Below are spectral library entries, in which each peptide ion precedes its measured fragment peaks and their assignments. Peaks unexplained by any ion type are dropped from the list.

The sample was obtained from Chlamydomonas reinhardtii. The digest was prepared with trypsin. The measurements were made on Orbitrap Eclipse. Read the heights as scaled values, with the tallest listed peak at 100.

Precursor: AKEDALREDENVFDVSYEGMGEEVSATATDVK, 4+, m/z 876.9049
187.071 / 19.9 DA internal
246.181 / 15.9 y2
267.149 / 28.0 y5^2
361.208 / 14.4 y3
462.255 / 22.7 y4
533.294 / 22.0 y5
634.341 / 46.3 y6
685.831 / 21.8 b12^2
705.378 / 28.8 y7
792.410 / 100.0 y8
816.880 / 30.4 b14^2
866.413 / 41.4 b15^2
872.048 / 15.8 b23^3
872.385 / 33.0 b23^3 iso1
872.651 / 19.1 precursor-NH3^4
872.903 / 23.6 precursor-NH3^4 iso1
891.479 / 46.2 y9
900.924 / 15.4 b16-H2O^2
901.424 / 19.8 b16-NH3^2
909.929 / 36.1 b16^2
991.459 / 14.5 b17^2
1020.521 / 41.8 y10
1055.981 / 26.7 b18^2
1084.493 / 51.3 b19^2
1149.562 / 13.6 y11
1150.013 / 18.1 b20^2
1150.515 / 31.1 b20^2 iso1
1206.588 / 20.9 y12
1243.048 / 23.8 b22^2
1307.567 / 26.7 b23^2
1308.068 / 54.5 b23^2 iso1
Probability correct: 0.99

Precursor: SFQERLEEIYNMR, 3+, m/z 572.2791
175.119 / 2.9 y1
207.113 / 60.6 a2
235.108 / 10.5 b2
278.114 / 2.9 YN internal
306.160 / 3.2 y2
363.166 / 2.8 b3
420.202 / 12.1 y3
494.247 / 2.8 y11^3
510.243 / 3.3 b8^2
566.608 / 3.0 precursor-NH3^3
566.785 / 2.4 b9^2
583.266 / 32.9 y4
612.312 / 4.8 y9^2
676.835 / 26.0 y10^2
696.349 / 11.1 y5
731.858 / 9.9 y11-H2O^2
740.864 / 100.0 y11^2
761.393 / 3.9 b6
814.398 / 4.6 y12^2
825.392 / 10.2 y6
890.435 / 5.0 b7
954.435 / 2.4 y7
1019.478 / 13.8 b8
1132.564 / 3.9 b9
Probability correct: 0.99